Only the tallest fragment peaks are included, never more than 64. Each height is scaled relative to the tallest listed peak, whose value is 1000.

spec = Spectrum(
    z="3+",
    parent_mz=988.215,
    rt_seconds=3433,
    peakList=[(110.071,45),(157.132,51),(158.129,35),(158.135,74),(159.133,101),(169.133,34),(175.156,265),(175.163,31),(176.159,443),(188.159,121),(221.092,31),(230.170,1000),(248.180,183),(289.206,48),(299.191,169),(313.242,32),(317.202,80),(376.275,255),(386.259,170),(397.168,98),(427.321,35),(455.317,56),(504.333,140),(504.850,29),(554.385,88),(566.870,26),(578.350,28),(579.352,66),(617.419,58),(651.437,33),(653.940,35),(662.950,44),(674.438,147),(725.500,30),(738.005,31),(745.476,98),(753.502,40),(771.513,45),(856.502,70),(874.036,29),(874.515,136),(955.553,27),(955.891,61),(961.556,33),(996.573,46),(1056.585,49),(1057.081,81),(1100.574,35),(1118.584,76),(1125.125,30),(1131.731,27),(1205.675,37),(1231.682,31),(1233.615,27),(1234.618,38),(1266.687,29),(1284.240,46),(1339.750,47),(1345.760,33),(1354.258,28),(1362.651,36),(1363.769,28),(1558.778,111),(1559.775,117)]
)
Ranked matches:
  [+229.1629]-S[+79.9663]PK[+229.1629]PVK[+229.1629]PVEDEDEAGLQK[+229.1629], probability 99%
Chemical formula: C117[13C]16H221N26[15N]4O42P; Matched intensity: 51%; Cleavages seen: 12 of 17; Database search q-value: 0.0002; Source protein: Protocadherin-1 (PCDH1, Q08174); Location: 918-935; Protein's organism: Homo sapiens; Observed mass: 2961.623 Da; Residues the ladder does not order: P2-K3, P4-K6, P7-V8, E11-D12
Fragment matches: tag ion 230.170; y1 376.275; y4 674.438; y2 504.333; y6 874.515; y12 13C 1559.775; y12 1558.778; b1 397.168; y5 745.476; K[+229.1629]PV internal 554.385; y15++ 13C 1057.081; y8 1118.584; y6-H2O 856.502; parent-H3PO4+++ 13C 955.891; y3 617.419; y15++ 1056.585; b3-H3PO4 753.502; y9 13C 1234.618; y10 1362.651; y8-H2O 1100.574; b6-H3PO4++ 653.940; PK[+229.1629]PV internal 651.437; b10-H3PO4++ 874.036; y9 1233.615; parent-H3PO4+++ 955.553

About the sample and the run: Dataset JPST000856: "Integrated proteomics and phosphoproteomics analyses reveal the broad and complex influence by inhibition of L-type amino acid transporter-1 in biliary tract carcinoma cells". Biological source: Homo sapiens. Proteins were cut into peptides with trypsin. Spectrometer: Q Exactive.